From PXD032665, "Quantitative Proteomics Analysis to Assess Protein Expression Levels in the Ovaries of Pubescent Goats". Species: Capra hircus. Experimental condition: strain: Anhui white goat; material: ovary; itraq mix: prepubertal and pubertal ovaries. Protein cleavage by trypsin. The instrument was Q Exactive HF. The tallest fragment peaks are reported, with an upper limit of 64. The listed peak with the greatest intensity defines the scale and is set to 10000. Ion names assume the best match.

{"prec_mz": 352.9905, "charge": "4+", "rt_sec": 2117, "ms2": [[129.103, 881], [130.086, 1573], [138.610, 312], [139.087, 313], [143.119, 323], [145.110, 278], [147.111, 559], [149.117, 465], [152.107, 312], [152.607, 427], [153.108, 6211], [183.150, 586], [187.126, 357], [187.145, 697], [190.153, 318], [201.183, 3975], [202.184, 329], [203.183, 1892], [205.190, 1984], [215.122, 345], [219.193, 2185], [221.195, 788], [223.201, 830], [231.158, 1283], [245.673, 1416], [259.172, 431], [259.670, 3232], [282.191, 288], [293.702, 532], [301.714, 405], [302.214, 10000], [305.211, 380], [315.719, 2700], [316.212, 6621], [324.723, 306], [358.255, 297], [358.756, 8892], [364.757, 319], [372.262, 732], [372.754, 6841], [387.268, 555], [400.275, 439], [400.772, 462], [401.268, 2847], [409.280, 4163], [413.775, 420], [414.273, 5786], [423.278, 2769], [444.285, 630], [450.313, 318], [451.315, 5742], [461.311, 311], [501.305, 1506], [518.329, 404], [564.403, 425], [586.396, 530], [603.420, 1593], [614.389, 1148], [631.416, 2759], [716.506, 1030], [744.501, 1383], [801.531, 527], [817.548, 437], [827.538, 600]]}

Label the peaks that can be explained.
451.315 -> y1+ +K[iTRAQ8plex], 564.403 -> y2+ +L, 461.311 -> b1+ +[iTRAQ8plex]-R, 231.158 -> b1++, 518.329 -> b2+ +G, 259.670 -> b2++, 631.416 -> b3+ +I, 316.212 -> b3++, 744.501 -> b4+ +L, 372.754 -> b4++, 423.278 -> b5++ +T, 501.305 -> b2-NH3+, 614.389 -> b3-NH3+, 827.538 -> b5-H2O+, 414.273 -> b5-H2O++, 603.420 -> a3+, 716.506 -> a4+, 305.211 -> whole tag

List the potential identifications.
  [iTRAQ8plex]-RGILTLK[iTRAQ8plex] [0.99]

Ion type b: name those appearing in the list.
b1, b2, b3, b4 and b5.